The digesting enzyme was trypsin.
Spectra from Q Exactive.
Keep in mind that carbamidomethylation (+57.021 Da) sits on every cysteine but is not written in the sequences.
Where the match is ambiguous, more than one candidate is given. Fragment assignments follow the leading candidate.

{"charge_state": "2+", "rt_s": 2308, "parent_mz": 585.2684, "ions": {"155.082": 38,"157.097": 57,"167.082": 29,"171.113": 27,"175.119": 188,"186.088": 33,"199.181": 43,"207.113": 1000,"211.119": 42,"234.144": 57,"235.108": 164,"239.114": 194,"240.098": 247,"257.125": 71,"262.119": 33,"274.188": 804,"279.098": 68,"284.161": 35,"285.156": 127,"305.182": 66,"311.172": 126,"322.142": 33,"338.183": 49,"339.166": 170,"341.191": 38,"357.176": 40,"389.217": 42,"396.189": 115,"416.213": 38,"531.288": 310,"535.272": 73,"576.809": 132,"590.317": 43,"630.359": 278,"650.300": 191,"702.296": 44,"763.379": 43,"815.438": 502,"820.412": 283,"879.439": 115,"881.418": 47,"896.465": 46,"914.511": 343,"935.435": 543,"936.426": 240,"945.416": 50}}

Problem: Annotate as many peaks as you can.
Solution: {"207.113": "a2", "935.435": "y9", "820.412": "y8", "650.300": "y6", "235.108": "b2", "535.272": "y5", "305.182": "y3", "234.144": "y2", "763.379": "y7", "416.213": "y4-H2O", "322.142": "a3"}

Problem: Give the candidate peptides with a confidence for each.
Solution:
- AYDGLDTEASK (confidence 99%)